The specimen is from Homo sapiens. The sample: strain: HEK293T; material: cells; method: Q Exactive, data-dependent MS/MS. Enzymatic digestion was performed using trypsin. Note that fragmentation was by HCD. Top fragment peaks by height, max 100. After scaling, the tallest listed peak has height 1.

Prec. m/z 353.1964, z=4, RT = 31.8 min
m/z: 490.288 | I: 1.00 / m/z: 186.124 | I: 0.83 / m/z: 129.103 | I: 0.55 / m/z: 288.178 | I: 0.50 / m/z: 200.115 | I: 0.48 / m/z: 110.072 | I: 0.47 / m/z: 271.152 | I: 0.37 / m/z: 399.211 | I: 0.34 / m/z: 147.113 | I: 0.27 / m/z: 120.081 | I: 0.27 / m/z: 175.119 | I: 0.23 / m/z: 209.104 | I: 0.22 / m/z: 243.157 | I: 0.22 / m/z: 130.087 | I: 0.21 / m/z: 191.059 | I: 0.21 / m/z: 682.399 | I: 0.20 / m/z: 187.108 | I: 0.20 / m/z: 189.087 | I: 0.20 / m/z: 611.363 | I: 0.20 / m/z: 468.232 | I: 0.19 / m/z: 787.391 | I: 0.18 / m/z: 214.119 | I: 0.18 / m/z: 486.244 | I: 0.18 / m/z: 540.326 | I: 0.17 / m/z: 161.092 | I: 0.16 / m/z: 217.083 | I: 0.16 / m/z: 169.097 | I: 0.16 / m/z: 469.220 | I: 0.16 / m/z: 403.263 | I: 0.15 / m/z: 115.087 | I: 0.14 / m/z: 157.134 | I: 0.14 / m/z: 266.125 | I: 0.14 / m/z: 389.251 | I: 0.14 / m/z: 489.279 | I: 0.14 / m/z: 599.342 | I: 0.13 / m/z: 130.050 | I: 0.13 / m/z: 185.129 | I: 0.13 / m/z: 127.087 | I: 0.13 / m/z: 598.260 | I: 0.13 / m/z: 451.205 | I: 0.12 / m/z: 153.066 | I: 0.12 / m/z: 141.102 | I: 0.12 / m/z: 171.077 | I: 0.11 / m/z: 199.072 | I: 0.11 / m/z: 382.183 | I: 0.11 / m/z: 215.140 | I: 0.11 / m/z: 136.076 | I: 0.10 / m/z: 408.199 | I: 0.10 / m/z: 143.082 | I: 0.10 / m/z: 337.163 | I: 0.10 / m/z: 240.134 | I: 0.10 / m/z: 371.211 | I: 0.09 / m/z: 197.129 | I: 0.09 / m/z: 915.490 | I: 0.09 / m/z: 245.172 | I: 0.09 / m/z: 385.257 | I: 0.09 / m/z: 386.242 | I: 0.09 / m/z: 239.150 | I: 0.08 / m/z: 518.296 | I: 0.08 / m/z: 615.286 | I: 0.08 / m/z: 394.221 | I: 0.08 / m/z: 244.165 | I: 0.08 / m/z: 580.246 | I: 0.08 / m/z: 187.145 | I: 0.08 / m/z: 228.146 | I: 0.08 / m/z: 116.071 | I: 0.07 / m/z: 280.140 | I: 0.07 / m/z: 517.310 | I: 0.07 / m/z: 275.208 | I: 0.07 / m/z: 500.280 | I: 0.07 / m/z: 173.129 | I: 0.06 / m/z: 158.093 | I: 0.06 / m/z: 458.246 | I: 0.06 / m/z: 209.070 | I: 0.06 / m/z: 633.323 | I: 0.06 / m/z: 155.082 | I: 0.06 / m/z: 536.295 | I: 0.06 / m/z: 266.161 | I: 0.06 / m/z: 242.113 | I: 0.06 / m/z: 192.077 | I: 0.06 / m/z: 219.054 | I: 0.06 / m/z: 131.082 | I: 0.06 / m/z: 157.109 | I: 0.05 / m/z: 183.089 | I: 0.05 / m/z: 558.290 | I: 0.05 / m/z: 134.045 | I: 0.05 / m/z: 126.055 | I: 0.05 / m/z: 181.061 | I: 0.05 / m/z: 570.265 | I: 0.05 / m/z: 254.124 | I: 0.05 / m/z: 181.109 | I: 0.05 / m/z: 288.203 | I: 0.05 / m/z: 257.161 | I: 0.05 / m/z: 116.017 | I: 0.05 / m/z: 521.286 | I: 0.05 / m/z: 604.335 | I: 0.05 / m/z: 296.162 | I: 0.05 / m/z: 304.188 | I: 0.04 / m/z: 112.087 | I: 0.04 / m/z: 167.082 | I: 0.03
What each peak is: 147.113: y1, 275.208: y2, 403.263: y3, 540.326: y4, 611.363: y5, 682.399: y6, 200.115: b1, 271.152: b2, 399.211: b3, 486.244: b4, 615.286: b5, 129.103: y1-18, 130.087: y1-17, 385.257: y3-18, 386.242: y3-17, 254.124: b2-17, 382.183: b3-17, 468.232: b4-18, 469.220: b4-17, 598.260: b5-17, 243.157: a2, 371.211: a3, 458.246: a4, 280.140: internal-AAH, 337.163: internal-AHQ, 394.221: internal-HQK, 408.199: internal-AAHQ, 110.072: H immonium, 112.087: R-17 immonium
Shortlist:
1. (carb)-RAQSELAAHQKK (0.99)
PTMs: carbamylation on the N-terminus; Theoretical neutral mass: 1408.7535 Da; Share of listed intensity explained: 37%; Organism: Homo sapiens